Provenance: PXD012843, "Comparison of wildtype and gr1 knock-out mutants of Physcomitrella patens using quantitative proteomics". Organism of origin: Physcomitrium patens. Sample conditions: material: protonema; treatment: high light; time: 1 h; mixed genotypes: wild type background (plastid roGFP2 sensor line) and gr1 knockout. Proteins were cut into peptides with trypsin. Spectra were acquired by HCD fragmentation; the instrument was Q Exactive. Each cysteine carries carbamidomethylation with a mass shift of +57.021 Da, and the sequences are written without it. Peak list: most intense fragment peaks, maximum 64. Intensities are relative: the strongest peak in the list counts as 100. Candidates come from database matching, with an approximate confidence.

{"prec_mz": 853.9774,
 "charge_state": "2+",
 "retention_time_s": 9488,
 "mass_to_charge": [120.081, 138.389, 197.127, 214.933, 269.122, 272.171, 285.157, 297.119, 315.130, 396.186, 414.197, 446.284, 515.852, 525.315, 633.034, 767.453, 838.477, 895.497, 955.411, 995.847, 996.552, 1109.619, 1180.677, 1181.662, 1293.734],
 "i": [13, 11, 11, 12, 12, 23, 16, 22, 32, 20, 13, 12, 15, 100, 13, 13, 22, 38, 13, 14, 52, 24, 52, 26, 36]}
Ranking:
1) EGGAVIALTGALEPPGVR: 0.99
Modified residues: none | Molecular formula: C75H127N21O24 | Explained intensity: 72% | Cleavages seen: 9 of 17 | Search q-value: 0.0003 | Source protein: Enoyl reductase (ER) domain-containing protein (LOC112285054, A0A2K1KCY1) | Residues: 340-357 | Species: Physcomitrium patens | Order not fixed by the main ion series: E1-A4, L12-E13, P14-R18
Ions assigned: y5 = 525.315, y7 = 767.453, y8 = 838.477, y9 = 895.497, y10 = 996.552, y11 = 1109.619, y12 = 1180.677, y13 = 1293.734, b4 = 315.130, b5 = 414.197, b4-H2O = 297.119, b5-H2O = 396.186, internal GGAV = 285.157